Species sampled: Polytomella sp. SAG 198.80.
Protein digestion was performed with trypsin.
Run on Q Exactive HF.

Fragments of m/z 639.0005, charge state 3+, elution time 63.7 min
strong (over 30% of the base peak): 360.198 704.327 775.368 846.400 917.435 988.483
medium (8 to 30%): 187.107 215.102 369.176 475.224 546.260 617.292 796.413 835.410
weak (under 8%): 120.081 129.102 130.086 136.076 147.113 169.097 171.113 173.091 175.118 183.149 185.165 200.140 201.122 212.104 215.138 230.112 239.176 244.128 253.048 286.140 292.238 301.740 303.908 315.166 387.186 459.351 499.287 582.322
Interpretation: DVATLTAAAIAAAASAAN[+0.9840]GGAR
Est. probability: 0.99
Also possible: none close
Mods: deamidation on N18
Calculated monoisotopic mass: 1913.9807 Da
Mass error: -0.5 ppm
Matched intensity: 88%
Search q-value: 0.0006
Source protein: Uncharacterized protein (PPAR00522_LOCUS12804, A0A7S0YHY0)
Protein positions: 26-47
Matched peaks: 175.118 [y1] | 360.198 [y4] | 475.224 [y5] | 546.260 [y6] | 617.292 [y7] | 704.327 [y8] | 775.368 [y9] | 846.400 [y10] | 917.435 [y11] | 988.483 [y12] | 215.102 [b2] | 286.140 [b3] | 387.186 [b4] | 369.176 [b4-H2O] | 796.413 [b9-H2O] | 187.107 [a2] | 171.113 [internal VA] | 173.091 [internal AT] | 215.138 [internal TL] | 230.112 [internal AAS] | 244.128 [internal TAA] | 315.166 [internal TAAA]